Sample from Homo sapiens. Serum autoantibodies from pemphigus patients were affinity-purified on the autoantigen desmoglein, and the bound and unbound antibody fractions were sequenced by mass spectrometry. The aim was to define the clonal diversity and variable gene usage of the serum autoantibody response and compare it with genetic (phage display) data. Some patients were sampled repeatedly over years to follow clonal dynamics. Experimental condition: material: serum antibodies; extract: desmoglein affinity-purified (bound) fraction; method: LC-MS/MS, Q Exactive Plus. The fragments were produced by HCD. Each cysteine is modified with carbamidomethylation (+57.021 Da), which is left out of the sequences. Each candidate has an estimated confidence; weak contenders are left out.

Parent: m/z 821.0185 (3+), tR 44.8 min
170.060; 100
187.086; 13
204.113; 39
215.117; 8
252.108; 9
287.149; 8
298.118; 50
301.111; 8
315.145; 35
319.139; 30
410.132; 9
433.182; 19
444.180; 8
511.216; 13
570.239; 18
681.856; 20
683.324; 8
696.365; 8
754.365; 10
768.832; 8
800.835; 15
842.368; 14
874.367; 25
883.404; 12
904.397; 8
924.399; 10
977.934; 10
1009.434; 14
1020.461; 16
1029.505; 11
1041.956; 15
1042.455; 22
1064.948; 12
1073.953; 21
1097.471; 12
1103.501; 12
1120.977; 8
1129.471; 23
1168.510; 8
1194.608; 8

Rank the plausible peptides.
WQEGNVFSCSVM(+15.99)HEALHNHY
Probability: 0.99

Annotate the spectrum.
b2-NH3 298.118; b2 315.145; y2 319.139; y14++ 874.367; y19-NH3++ 1129.471; y18-CH4SO++ isotope 1042.455; y18++ 1073.953; y3 433.182; y4 570.239; y8 1020.461; y18-CH4SO++ 1041.956; y13++ 800.835; y14-CH4SO++ 842.368; y17++ 1009.434; y7 883.404; y9-CH4SO 1103.501; y18-H2O++ 1064.948; y6 754.365; internal HN 252.108; a2 287.149; y5 683.324; internal EGN 301.111; y13-CH4SO++ 768.832

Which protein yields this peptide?
Immunoglobulin heavy constant gamma 4 (IGHG4, P01861), residues 297 to 316.